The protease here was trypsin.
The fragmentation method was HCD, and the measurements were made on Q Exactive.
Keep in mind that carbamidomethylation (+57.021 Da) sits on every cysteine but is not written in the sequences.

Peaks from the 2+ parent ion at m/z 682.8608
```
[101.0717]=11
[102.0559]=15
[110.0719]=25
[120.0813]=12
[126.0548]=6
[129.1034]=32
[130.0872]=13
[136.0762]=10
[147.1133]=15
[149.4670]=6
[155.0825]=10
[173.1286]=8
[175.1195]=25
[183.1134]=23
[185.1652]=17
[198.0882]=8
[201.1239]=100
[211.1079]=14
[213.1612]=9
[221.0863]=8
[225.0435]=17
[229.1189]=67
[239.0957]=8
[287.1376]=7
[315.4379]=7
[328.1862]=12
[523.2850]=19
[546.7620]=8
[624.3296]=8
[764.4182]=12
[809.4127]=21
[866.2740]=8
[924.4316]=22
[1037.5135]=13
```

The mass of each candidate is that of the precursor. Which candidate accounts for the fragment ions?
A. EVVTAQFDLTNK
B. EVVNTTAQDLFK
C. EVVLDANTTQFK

Choose C, EVVLDANTTQFK. b and y ion matches: 4 for A, 4 for B and 8 for C.

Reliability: 99%
Peak identities: 147.1133 y(1) | 523.2850 y(4) | 624.3296 y(5) | 809.4127 y(7) | 924.4316 y(8) | 1037.5135 y(9) | 229.1189 b(2) | 328.1862 b(3) | 129.1034 y(1)-H2O | 130.0872 y(1)-NH3 | 211.1079 b(2)-H2O | 102.0559 a(1) | 201.1239 a(2) | 185.1652 internal-VL-CO | 213.1612 internal-VL | 101.0717 imm. Q | 120.0813 imm. F